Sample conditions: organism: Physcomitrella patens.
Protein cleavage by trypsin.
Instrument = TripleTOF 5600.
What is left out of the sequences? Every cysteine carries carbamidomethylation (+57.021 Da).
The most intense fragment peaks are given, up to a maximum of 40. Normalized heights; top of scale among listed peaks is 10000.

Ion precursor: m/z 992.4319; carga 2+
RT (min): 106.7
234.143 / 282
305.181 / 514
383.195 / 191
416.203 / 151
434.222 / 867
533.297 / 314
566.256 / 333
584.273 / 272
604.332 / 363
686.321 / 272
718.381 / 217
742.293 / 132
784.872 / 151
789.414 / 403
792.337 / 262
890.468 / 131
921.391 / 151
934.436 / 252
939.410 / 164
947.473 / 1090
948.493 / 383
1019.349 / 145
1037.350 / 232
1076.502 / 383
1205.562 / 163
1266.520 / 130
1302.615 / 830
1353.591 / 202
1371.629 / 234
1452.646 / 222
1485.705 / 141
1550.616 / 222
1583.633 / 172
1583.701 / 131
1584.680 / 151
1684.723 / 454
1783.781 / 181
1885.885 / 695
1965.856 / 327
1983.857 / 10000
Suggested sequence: EAVTNS[Phospho]PEEGTANAVEASK
Posterior probability: 0.99
Other contenders: n/a
Calculated monoisotopic mass: 1982.8470 Da
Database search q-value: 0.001
Neutral mass: 1982.849 Da
Residues whose order the peaks leave open: E1-A2, N5-S6, S18-K19
Labelled peaks: y2 at 234.143 | y3 at 305.181 | y4 at 434.222 | y5 at 533.297 | y6 at 604.332 | y7 at 718.381 | y8 at 789.414 | y9 at 890.468 | y10 at 947.473 | y11 at 1076.502 | y12 at 1205.562 | y13 at 1302.615 | y15 at 1583.633 | y15^2 at 792.337 | y16 at 1684.723 | y17 at 1783.781 | b15 at 1550.616 | y14-H3PO4 at 1371.629 | y14-H3PO4^2 at 686.321 | y15-H3PO4 at 1485.705 | b4-H2O at 383.195 | b6-H3PO4 at 584.273 | b9-H3PO4 at 939.410 | b14-H3PO4 at 1353.591 | b15-H3PO4 at 1452.646 | precursor at 1983.857